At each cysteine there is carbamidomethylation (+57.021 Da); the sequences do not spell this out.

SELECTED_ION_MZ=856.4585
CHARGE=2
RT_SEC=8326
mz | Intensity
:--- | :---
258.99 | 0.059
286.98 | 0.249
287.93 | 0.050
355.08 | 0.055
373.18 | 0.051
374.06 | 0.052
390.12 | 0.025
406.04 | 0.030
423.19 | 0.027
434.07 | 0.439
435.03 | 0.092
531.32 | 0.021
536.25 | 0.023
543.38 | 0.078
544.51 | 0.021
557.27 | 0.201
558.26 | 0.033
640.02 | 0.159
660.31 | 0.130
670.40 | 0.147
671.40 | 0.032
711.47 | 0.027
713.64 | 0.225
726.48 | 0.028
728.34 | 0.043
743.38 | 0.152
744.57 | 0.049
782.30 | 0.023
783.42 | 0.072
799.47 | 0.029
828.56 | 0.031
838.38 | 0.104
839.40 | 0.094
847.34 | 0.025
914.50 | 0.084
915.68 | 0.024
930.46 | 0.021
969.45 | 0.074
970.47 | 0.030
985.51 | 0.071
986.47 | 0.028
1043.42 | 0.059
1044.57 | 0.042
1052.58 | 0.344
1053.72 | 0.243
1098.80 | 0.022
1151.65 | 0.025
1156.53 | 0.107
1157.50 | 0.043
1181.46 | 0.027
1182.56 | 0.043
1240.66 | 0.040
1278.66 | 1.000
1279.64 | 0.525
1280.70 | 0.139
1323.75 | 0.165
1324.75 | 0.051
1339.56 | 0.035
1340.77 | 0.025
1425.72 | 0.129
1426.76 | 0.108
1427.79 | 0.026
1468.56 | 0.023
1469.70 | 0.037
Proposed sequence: [Delta:H(2)C(2)]-MEFPEPVISIAVEPK
Reliability: fairly confident, 85%
Lower-ranked matches: -
PTMs: an acetaldehyde adduct on the N-terminus
Theoretical neutral mass: 1710.8902 Da
Mass error: +7.1 ppm
Cleavages seen: 9 of 14
Protein match: Elongation factor G (fusA, P0A6N0)
Location: 409-423
Taxon: Escherichia coli
Order not shown by the fragments: M1-E2, P6-I8, S9-I10, P14-K15
Peak labels: 258.99 (a2); 286.98 (b2); 355.08 (y3-H2O); 373.18 (y3); 406.04 (a3); 434.07 (b3); 435.03 (b3 M+1); 531.32 (b4); 543.38 (y5); 544.51 (y5 M+1); 640.02 (y12++); 660.31 (b5); 713.64 (y13++); 743.38 (y7); 744.57 (y7 M+1); 838.38 (b7-H2O); 969.45 (b8); 970.47 (b8 M+1); 1052.58 (y10); 1053.72 (y10 M+1); 1151.65 (b10-H2O); 1240.66 (b11); 1278.66 (y12); 1279.64 (y12 M+1); 1339.56 (b12); 1425.72 (y13); 1426.76 (y13 M+1); 1468.56 (b13)

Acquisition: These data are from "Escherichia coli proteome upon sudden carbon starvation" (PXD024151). Origin (species): Escherichia coli. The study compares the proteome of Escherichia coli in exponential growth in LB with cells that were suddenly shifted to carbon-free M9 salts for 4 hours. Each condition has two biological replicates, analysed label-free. The sample: material: cells. The peptides result from digestion with trypsin. How were the spectra acquired? On LTQ Orbitrap Elite, using CID. Expect fragment mass errors of up to 0.5 m/z.